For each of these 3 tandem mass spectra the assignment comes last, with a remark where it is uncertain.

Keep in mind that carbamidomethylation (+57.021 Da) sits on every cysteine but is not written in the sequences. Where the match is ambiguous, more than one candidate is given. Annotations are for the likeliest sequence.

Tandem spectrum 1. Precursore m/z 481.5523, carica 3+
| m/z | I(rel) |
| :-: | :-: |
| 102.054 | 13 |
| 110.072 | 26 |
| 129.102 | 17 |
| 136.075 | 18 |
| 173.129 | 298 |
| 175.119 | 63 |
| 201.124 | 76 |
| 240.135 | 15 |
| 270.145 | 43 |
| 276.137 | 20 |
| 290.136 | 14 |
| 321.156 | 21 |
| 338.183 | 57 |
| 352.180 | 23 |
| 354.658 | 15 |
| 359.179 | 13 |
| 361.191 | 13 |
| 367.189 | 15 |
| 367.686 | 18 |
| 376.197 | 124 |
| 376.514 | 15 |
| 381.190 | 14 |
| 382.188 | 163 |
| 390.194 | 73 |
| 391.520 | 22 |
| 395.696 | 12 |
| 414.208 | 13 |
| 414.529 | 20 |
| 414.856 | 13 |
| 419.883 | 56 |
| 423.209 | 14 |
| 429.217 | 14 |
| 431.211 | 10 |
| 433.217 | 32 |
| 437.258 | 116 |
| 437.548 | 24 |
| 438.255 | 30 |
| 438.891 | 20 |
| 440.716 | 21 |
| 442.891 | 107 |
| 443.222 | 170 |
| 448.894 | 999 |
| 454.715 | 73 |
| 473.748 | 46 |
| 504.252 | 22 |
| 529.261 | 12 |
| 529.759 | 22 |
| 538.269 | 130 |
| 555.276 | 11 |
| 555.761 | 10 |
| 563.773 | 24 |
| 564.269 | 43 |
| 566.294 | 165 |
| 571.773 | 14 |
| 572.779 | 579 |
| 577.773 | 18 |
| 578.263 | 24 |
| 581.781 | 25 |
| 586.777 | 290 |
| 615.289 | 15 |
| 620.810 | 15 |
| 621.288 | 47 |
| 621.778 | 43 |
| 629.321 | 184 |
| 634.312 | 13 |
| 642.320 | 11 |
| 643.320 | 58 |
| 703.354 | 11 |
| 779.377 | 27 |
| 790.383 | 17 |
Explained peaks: y1 at 175.119, y2 at 338.183, y4 at 566.294, y5 at 703.354, y5++ at 352.180, y6 at 790.383, y6++ at 395.696, y7++ at 473.748, y8++ at 538.269, y8+++ at 359.179, b2 at 201.124, y2-NH3 at 321.156, y8-H2O++ at 529.261, y8-NH3++ at 529.759, y9-H3PO4++ at 572.779, y10-H3PO4++ at 629.321, b3-H3PO4 at 270.145, b6-H3PO4 at 642.320, b7-H3PO4 at 779.377, b7-H3PO4++ at 390.194, b8-H3PO4++ at 454.715, b9-H3PO4++ at 504.252, a2 at 173.129, prec-H3PO4+++ at 448.894, imm. E at 102.054, imm. H at 110.072, imm. Y at 136.075
Proposed sequence: SLS[Phospho]ERSHEVYR (0.99)
Intensity explained: 63%
Backbone bonds with an ion: 8 of 10
From protein: Protamine-2 (PRM2, P04554)
Organism: Homo sapiens

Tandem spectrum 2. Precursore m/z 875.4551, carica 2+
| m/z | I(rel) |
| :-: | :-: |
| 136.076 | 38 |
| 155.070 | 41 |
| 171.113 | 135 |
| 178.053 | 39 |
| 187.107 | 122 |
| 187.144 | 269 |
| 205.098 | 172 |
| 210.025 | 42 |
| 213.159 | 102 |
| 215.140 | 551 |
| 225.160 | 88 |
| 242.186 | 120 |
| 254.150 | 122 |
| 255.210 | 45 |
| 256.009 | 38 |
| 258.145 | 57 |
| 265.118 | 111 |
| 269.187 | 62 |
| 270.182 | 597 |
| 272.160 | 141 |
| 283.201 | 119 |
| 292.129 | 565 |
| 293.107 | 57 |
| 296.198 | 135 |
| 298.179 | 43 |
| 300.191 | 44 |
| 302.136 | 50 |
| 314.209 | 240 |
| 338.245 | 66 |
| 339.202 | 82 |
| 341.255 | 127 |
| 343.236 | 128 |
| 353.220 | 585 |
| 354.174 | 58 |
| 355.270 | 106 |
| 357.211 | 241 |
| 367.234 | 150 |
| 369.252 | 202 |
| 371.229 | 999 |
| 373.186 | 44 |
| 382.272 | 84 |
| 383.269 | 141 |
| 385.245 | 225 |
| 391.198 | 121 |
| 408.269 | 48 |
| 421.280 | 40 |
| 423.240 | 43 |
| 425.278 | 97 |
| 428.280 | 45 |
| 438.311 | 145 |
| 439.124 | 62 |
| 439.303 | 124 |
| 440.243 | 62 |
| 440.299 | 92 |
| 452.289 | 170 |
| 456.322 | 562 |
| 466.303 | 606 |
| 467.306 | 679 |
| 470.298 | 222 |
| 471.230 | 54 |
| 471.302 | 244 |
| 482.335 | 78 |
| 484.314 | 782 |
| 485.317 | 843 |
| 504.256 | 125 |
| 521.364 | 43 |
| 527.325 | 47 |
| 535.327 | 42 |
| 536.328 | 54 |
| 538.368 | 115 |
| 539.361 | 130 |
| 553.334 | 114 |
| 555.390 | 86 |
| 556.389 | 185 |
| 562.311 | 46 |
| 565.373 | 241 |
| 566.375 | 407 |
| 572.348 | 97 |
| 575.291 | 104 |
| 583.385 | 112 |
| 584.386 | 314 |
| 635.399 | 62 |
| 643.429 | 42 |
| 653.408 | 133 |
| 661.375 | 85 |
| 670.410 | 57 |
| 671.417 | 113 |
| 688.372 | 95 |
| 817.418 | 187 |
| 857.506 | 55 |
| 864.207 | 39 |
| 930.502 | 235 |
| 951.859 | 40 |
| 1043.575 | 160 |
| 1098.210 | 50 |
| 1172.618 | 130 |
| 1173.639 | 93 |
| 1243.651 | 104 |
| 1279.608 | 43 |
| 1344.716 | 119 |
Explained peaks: nothing assigned
Proposed sequence: no peptide assigned

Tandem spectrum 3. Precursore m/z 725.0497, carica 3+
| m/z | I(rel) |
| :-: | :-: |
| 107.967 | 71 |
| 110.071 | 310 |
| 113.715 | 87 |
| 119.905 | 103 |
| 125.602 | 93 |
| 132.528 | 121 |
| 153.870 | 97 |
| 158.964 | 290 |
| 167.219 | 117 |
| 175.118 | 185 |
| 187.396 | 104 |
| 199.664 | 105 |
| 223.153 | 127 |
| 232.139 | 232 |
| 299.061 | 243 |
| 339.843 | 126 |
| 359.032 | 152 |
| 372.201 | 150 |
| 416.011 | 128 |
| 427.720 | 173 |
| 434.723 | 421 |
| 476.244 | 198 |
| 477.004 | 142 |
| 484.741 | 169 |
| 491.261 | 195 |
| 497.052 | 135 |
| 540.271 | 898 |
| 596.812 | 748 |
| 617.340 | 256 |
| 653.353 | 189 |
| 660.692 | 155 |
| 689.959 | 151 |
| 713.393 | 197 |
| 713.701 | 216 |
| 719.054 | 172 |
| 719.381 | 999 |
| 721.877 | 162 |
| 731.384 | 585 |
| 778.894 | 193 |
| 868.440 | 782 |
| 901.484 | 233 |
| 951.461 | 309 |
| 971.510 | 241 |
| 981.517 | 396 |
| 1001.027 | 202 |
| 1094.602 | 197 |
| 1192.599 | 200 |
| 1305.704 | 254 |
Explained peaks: y1 at 175.118, y2 at 232.139, y5 at 617.340, y6 at 731.384, y7 at 868.440, y7++ at 434.723, y8 at 981.517, y8++ at 491.261, y9 at 1094.602, y12++ at 719.381, y16++ at 901.484, b3 at 372.201, b9 at 951.461, b9++ at 476.244, b10++ at 540.271, b11 at 1192.599, b11++ at 596.812, b12 at 1305.704, b12++ at 653.353, b13++ at 721.877, b14++ at 778.894, b17++ at 971.510, prec-H2O+++ at 719.054, imm. H at 110.071
Proposed sequence: SQRHLGGSQQLLHNKQEGR (0.98)
Intensity explained: 71%
Backbone bonds with an ion: 10 of 18
From protein: Semenogelin-1 (SEMG1, P04279)
Organism: Homo sapiens

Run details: The sample is from Homo sapiens. Peptides were generated by digestion with trypsin. Mass spectrometer: Orbitrap Fusion Lumos.